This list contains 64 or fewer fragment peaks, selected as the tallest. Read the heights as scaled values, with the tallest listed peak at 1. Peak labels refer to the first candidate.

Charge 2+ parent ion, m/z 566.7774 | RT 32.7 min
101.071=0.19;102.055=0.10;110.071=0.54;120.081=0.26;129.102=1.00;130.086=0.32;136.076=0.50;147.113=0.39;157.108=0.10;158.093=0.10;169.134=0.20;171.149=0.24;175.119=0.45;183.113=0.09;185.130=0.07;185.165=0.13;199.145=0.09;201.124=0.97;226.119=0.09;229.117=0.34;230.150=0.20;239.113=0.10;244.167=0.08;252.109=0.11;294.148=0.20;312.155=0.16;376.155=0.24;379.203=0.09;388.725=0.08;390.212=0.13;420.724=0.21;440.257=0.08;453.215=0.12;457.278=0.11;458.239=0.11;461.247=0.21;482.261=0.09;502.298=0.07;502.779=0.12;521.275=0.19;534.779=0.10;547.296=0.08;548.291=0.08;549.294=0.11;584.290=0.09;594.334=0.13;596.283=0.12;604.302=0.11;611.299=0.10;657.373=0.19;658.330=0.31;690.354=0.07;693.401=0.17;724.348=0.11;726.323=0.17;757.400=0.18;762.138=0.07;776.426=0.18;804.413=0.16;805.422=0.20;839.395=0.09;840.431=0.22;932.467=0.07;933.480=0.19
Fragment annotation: 147.113 y(1) +K, 294.148 y(2) +M(ox), 521.275 y(4) +NI, 658.330 y(5) +H, 757.400 y(6) +V, 379.203 y(6)^2+, 229.117 b(2) +DL, 376.155 b(3) +M(ox), 726.323 b(6) +VHN, 839.395 b(7) +I, 129.102 y(1)-H2O, 130.086 y(1)-NH3, 230.150 y(2)-CH4SO, 457.278 y(4)-CH4SO, 594.334 y(5)-CH4SO, 693.401 y(6)-CH4SO, 312.155 b(3)-CH4SO, 201.124 a(2), 534.779 precursor-CH4SO^2+, 110.071 immonium H
Putative peptide: DLM(ox)VHNIM(ox)K (confidence 0.99)
PTMs: oxidation on M3 and oxidation on M8
Formula: C47H81N13O15S2
Theoretical neutral mass: 1131.5417 Da
Error: -1.2 ppm
Share of listed intensity explained: 49%
Bond coverage: 7 of 8
Measured neutral mass: 1131.540 Da

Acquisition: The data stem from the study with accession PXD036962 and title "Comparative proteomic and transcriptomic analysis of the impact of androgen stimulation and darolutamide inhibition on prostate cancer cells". The sample was taken from Homo sapiens. VCaP cells lysed in 5% SDS, trypsin digestion (S-trap), high-pH reverse phase fractionation into 6 fractions, 2 h nanoLC-MS/MS on Q Exactive Plus, label-free quantification with MaxQuant. The sample was digested using trypsin. Mass spectrometer Q Exactive Plus, fragmentation HCD.